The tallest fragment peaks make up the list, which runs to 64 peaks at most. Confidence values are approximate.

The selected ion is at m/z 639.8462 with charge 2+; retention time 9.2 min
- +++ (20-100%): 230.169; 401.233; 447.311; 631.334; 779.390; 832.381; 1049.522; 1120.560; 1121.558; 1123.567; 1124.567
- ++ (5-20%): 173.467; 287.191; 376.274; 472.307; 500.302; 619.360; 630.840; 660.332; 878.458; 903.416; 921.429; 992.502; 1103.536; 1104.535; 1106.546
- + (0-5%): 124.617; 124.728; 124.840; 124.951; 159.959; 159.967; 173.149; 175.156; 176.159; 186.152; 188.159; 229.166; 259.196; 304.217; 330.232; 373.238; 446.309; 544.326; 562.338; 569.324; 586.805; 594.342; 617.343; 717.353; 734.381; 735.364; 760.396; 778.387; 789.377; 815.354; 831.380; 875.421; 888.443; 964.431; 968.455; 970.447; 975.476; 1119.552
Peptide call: [TMT6plex]-GNVC[Carbamidomethyl]GDAK[TMT6plex] - 99%
Elemental formula: C47[13C]8H93N13[15N]2O17S
Calculated monoisotopic mass: 1277.6804 Da
Mass error: -2.0 ppm
Matched intensity: 51%
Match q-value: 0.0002
Stretches of unproven order: none
Assigned peaks: 230.169 cleaved tag, 259.196 a1+, 287.191 b1+, 373.238 a2+, 376.274 y1+, 401.233 b2+, 447.311 y2+, 472.307 a3+, 500.302 b3+, 544.326 y3-H2O+, 562.338 y3+, 619.360 y4+, 630.840 p-H2O++, 631.334 p-NH3++, 660.332 b4+, 717.353 b5+, 779.390 y5+, 815.354 b6-NH3+, 832.381 b6+, 875.421 a7+, 878.458 y6+, 903.416 b7+, 975.476 y7-NH3+, 992.502 y7+

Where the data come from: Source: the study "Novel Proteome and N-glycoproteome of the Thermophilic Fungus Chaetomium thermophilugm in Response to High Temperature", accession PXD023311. Material from Thermochaetoides thermophila was analysed. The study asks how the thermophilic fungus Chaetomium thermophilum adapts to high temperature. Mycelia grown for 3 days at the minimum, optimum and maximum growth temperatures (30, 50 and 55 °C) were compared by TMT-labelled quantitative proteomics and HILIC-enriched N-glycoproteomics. Sample details: strain: CGMCC 3.17990; material: mycelium; medium: CCM medium; time: 3 days growth; temperature: 30, 50 and 55 °C mixed in one TMT set; fraction: 14. Protein cleavage by trypsin. Instrument: Q Exactive Plus; fragmentation: HCD.